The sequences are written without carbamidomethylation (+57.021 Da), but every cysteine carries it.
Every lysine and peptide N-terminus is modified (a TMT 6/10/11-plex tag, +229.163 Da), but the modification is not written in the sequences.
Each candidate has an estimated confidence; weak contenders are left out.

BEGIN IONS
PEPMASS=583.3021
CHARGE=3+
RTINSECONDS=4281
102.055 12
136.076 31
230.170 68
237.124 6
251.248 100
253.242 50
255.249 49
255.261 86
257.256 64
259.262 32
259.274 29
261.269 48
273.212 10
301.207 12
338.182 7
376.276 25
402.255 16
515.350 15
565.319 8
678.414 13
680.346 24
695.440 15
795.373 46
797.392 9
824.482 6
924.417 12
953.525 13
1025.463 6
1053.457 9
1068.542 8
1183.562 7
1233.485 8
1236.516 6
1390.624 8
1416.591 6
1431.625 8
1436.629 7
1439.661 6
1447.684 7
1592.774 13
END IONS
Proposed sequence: ATYDDEEYRK
P(correct): 0.99
Close rivals: none found
Modifications: only the fixed ones
Formula: C71[13C]8H120N16[15N]2O26
Calculated monoisotopic mass: 1746.8830 Da
Error: +0.8 ppm
Explained intensity: 39%
Cleavages seen: 8 of 9
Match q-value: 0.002
Order not fixed by the main ion series: Y8-R9
Peak assignments: Imm-E = 102.06; Imm-Y = 136.08; intact tag = 230.17; a1 = 273.21; b1 = 301.21; y1 = 376.28; b2 = 402.26; y2-NH3 = 515.35; b3 = 565.32; y3-NH3 = 678.41; b4 = 680.35; y3 = 695.44; b5 = 795.37; y4 = 824.48; b6 = 924.42; y5 = 953.53; a7 = 1025.46; b7 = 1053.46; y6 = 1068.54; y9 = 1447.68

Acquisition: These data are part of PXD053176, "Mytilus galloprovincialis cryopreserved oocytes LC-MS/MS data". Origin (species): Mytilus galloprovincialis. Protein extraction, acetone precipitation, TCEP reduction, iodoacetamide alkylation, trypsin digestion, TMT10plex labelling, multiplexing and pre-fractionation into 8 fractions; LC-ESI-MS/MS on an LTQ Orbitrap Elite. Sample conditions: material: oocytes; multiplexed conditions: seawater control, DMSO 1.5 M, ethylene glycol 1.5 M, each cryoprotectant with flash freezing or monitored slow freezing; fraction: 2. Proteins were subjected to digestion with trypsin. MS instrument: LTQ Orbitrap Elite.